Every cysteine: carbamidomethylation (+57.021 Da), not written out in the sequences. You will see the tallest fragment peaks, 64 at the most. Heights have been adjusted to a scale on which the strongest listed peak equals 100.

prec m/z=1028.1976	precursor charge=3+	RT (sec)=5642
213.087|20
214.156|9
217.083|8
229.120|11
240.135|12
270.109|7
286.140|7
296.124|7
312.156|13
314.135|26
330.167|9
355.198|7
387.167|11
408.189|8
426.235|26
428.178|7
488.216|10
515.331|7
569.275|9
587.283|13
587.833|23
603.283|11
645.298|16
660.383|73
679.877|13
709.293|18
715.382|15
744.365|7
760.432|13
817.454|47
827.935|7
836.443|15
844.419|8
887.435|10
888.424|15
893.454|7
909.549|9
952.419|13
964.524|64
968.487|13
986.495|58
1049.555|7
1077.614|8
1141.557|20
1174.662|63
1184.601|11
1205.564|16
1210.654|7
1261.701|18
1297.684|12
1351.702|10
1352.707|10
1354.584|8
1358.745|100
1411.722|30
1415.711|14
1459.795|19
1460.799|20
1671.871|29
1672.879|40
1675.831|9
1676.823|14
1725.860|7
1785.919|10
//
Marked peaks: 1358.75: y14+, 964.52: y10+, 1174.66: y12+, 986.50: b9+, 817.45: y9+, 1672.88: y17+ isotope, 1411.72: b13+, 1671.87: y17+, 314.14: PDT internal, 426.24: AEKP internal, 587.83: y12++, 1460.80: y15+ isotope, 213.09: PD internal, 1459.80: y15+, 1261.70: y13+, 836.44: y17++, 968.49: b9-H2O+, 760.43: y8+, 679.88: y14++, 587.28: PAW[Dioxidation]TV internal, 1297.68: b12+, 240.14: b5-H2O++, 1184.60: b11+, 387.17: PAW[Dioxidation] internal, 488.22: PAW[Dioxidation]T internal, 1785.92: y18+, 887.44: b8+, 1077.61: y11+, 217.08: DT internal, 827.94: y17-NH3++, 515.33: y5+, 355.20: EKP internal, 296.12: PDT-H2O internal, 428.18: NPDT internal, 893.45: y18++, 286.14: TPS internal
Peptide call: AAEKPAW[Dioxidation]TVPTLNPDTPSPIFGGSTGGLLR - unlikely
Neutral mass: 3081.571 Da

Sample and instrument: The sample originates from Chlamydomonas reinhardtii. The digest was prepared with trypsin. The instrument in this experiment was Orbitrap Exploris 480.